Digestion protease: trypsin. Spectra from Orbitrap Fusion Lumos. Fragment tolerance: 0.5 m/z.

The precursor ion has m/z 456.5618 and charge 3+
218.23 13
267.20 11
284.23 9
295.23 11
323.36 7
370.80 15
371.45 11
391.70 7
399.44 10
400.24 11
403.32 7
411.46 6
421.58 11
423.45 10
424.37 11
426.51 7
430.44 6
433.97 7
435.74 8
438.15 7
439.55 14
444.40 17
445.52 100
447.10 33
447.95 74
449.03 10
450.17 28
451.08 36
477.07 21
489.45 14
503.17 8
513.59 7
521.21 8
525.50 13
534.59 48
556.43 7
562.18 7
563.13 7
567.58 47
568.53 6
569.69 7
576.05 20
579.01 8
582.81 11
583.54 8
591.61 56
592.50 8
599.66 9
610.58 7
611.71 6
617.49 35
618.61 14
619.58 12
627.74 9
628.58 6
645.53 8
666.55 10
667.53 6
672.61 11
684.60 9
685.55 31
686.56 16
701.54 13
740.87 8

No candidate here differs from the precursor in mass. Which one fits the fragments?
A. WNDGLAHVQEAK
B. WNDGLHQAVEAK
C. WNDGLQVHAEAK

B.

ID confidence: confident, 99%
Matched peaks:
218.23 → y2
323.36 → y6^2
391.70 → y7^2
477.07 → y9^2
534.59 → y10^2
576.05 → b10^2
591.61 → y11^2
645.53 → y6